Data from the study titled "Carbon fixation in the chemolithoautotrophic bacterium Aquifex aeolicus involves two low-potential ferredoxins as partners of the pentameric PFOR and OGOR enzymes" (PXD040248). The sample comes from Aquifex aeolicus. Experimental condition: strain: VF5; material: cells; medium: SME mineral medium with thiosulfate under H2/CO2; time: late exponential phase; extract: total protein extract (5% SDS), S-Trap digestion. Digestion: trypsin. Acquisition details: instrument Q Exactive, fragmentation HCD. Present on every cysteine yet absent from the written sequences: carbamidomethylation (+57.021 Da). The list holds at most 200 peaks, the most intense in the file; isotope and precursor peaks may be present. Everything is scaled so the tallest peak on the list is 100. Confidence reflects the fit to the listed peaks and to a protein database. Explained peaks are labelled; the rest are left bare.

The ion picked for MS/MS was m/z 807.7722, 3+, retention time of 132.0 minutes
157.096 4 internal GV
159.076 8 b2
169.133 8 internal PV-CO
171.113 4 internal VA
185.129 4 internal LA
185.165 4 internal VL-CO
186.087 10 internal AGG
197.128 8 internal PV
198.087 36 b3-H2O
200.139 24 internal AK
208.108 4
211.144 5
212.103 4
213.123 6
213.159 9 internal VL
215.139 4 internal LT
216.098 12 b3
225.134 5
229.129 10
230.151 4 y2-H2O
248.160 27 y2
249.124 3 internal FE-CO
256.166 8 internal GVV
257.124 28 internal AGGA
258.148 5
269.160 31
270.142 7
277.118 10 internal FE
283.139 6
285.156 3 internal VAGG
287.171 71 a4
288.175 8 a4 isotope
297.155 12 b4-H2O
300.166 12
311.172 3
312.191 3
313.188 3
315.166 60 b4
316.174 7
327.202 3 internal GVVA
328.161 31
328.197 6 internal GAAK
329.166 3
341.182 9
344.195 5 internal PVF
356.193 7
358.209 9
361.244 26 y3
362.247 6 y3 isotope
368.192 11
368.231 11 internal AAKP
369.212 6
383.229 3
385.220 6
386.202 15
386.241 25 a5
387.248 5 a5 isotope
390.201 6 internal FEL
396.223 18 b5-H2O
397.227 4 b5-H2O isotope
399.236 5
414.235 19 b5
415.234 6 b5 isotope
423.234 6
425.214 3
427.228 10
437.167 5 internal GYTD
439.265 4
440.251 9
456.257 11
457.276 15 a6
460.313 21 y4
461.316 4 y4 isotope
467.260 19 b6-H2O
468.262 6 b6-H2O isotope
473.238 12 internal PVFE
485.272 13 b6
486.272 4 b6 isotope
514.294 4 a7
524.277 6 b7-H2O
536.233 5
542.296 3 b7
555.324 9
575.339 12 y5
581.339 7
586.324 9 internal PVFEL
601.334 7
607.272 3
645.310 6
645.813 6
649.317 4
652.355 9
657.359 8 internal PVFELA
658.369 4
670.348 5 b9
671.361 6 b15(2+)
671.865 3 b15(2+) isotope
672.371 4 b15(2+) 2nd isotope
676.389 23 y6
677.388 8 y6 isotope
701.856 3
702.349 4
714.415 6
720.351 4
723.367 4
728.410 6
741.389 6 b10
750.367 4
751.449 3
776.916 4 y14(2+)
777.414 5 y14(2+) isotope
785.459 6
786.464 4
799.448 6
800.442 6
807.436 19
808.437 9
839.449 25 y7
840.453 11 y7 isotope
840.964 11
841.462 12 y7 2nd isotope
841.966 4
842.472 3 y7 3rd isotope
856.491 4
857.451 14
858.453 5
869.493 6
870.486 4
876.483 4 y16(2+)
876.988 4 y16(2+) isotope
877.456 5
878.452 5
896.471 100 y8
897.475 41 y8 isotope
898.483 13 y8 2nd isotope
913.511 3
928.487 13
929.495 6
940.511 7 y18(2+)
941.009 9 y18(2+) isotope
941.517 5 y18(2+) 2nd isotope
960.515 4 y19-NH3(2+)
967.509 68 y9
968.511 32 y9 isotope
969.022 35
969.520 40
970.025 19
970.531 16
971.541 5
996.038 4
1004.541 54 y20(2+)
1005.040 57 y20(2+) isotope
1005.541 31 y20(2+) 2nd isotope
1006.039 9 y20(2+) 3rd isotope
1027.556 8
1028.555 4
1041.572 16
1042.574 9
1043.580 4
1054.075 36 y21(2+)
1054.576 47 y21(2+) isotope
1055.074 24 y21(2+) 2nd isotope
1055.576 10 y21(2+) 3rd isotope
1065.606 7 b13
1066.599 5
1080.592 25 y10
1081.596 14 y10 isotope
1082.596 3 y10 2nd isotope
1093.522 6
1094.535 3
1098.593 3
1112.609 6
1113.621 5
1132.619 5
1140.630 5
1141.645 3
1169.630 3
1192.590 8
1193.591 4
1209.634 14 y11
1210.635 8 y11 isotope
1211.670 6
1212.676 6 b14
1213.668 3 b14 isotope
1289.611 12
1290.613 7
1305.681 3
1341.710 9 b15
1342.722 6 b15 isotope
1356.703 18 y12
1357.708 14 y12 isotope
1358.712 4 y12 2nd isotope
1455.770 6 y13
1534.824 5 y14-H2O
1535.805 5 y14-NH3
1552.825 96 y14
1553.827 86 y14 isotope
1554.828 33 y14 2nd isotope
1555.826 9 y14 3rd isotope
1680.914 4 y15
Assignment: GTGVVAGGAAKPVFELAGYTDVLTK
Conf.: confident
Elemental formula: C110H177N27O34
Cleavages seen: 21 of 24
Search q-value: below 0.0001
Species: Aquifex aeolicus
Order not shown by the fragments: G1-T2, G8-A9, T24-K25